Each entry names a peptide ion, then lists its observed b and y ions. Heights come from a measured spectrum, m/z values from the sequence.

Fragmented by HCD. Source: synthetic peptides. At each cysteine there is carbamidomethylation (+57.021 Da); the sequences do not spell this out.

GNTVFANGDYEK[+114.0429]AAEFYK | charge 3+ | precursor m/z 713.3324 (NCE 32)
```text
728.361[100] [y6]
172.072[66] [b2]
970.499[64] [y7]
273.119[61] [b3]
657.324[60] [y5]
457.245[58] [y3]
147.113[52] [y1]
310.176[48] [y2]
586.287[45] [y4]
810.370[40] [y13++]
774.852[38] [y12++]
1099.542[35] [y8]
883.905[34] [y14++]
1262.605[32] [y9]
1434.654[28] [y11]
717.830[21] [y11++]
1377.632[15] [y10]
1548.697[15] [y12]
372.188[12] [b4]
631.806[12] [y9++]
485.753[9] [y7++]
```

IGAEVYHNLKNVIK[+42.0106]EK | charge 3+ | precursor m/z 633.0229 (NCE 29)
```text
892.489[100] [y15++]
714.404[29] [y11++]
863.978[27] [y14++]
632.872[25] [y10++]
171.113[23] [b2]
763.938[22] [y12++]
828.459[18] [y13++]
772.456[16] [y6]
446.261[13] [y3]
559.345[9] [y4]
242.150[8] [b3]
276.155[7] [y2]
1127.678[7] [y9]
900.551[6] [y7]
147.113[4] [y1]
371.193[4] [b4]
658.413[4] [y5]
997.510[4] [b9]
1264.737[4] [y10]
564.343[3] [y9++]
620.328[3] [b11++]
1013.635[3] [y8]
1338.716[3] [b12]
450.779[2] [y7++]
669.862[1] [b12++]
770.383[1] [b7]
1427.801[1] [y11]
```

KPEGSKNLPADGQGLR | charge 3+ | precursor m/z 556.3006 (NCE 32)
```text
813.421[100] [y8]
407.214[85] [y8++]
769.900[42] [y15++]
645.331[41] [y6]
530.305[39] [y5]
716.369[36] [y7]
427.740[22] [b8++]
854.473[18] [b8]
627.346[17] [b6]
226.155[9] [b2]
499.251[9] [b5]
721.373[9] [y14++]
371.198[7] [b7++]
476.267[7] [b9++]
569.299[7] [b11++]
741.389[7] [b7]
926.505[7] [y9]
175.119[6] [y1]
463.756[6] [y9++]
656.852[6] [y13++]
511.785[5] [b10++]
1040.548[5] [y10]
345.224[4] [y3]
355.198[4] [b3]
628.341[4] [y12++]
473.283[3] [y4]
412.219[2] [b4]
584.825[1] [y11++]
690.349[1] [b14++]
```

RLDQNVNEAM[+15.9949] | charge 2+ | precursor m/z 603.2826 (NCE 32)
```text
166.053[100] [y1]
969.475[80] [b8]
1040.512[57] [b9]
237.090[45] [y2]
726.389[44] [b6]
840.432[38] [b7]
627.321[34] [b5]
485.241[23] [b8++]
385.219[18] [b3]
513.278[10] [b4]
270.192[4] [b2]
363.698[4] [b6++]
420.720[4] [b7++]
480.176[4] [y4]
314.164[3] [b5++]
366.133[3] [y3]
```

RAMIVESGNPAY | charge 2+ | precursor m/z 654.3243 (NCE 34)
```text
958.477[100] [b9]
350.171[30] [y3]
700.381[21] [b6]
571.338[17] [b5]
844.435[17] [b8]
472.270[11] [b4]
182.081[8] [y1]
253.118[6] [y2]
528.269[6] [b10++]
787.413[5] [b7]
350.694[3] [b6++]
1126.567[3] [b11]
359.186[2] [b3]
394.210[2] [b7++]
479.742[2] [b9++]
```

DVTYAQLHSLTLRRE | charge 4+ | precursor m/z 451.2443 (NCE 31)
```text
662.378[100] [y11++]
626.860[28] [y10++]
562.830[24] [y9++]
506.288[20] [y8++]
441.921[13] [y11+++]
743.910[12] [y12++]
215.103[11] [b2]
496.276[10] [y12+++]
529.958[7] [y13+++]
437.759[6] [y7++]
148.060[5] [y1]
316.150[2] [b3]
674.394[2] [y5]
337.861[1] [y8+++]
418.242[1] [y10+++]
```

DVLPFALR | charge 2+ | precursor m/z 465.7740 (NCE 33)
```text
603.361[100] [y5]
215.103[34] [b2]
302.184[27] [y5++]
716.445[19] [y6]
506.309[15] [y4]
359.240[7] [y3]
175.119[6] [y1]
328.187[2] [b3]
288.203[1] [y2]
358.726[1] [y6++]
```

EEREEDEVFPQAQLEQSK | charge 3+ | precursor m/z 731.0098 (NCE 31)
```text
514.772[100] [y9++]
1028.537[87] [y9]
1016.417[85] [b8]
917.348[79] [b7]
1163.485[61] [b9]
803.426[45] [y7]
788.306[27] [b6]
604.330[18] [y5]
931.484[15] [y8]
491.246[14] [y4]
588.306[14] [y10++]
732.389[14] [y6]
362.203[10] [y3]
234.145[9] [y2]
1175.605[7] [y10]
459.178[5] [b7++]
147.113[4] [y1]
508.712[4] [b8++]
673.279[4] [b5]
415.194[3] [b3]
544.236[2] [b4]
730.320[2] [b12++]
1388.596[2] [b11]
337.143[1] [b5++]
```

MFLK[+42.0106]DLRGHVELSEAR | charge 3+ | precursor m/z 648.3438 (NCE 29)
```text
832.958[100] [y14++]
776.416[65] [y13++]
906.492[39] [y15++]
633.849[36] [y11++]
279.116[31] [b2]
691.363[31] [y12++]
704.357[25] [y6]
246.156[21] [y2]
570.803[19] [b9++]
803.426[15] [y7]
575.315[14] [y5]
684.858[10] [b11++]
577.307[9] [y10++]
462.231[7] [y4]
175.119[6] [y1]
620.337[6] [b10++]
849.438[5] [b14++]
392.200[4] [b3]
1140.598[4] [b9]
502.273[2] [b8++]
677.333[2] [b5]
741.400[2] [b12++]
997.506[2] [y9]
1003.539[2] [b8]
470.746[1] [y8++]
562.306[1] [b4]
784.916[1] [b13++]
```

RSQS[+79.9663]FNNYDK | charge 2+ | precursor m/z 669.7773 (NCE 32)
```text
262.140[100] [y2]
147.113[72] [y1]
425.203[40] [y3]
914.352[32] [b7]
1077.415[29] [b8]
372.199[20] [b3]
1192.442[19] [b9]
653.289[11] [y5]
```

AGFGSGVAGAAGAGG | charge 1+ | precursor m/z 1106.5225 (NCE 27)
```text
531.252[100] [y8]
775.373[89] [b10]
846.410[73] [b11]
647.315[65] [b8]
974.469[58] [b13]
576.278[45] [b7]
903.432[37] [b12]
704.336[36] [b9]
460.215[29] [y7]
831.396[18] [y12]
687.342[17] [y10]
1031.490[15] [b14]
332.156[13] [y5]
403.194[12] [y6]
630.321[10] [y9]
477.209[9] [b6]
978.464[9] [y13]
774.374[8] [y11]
261.119[6] [y4]
333.156[5] [b4]
420.188[3] [b5]
1035.485[3] [y14]
204.098[1] [y3]
```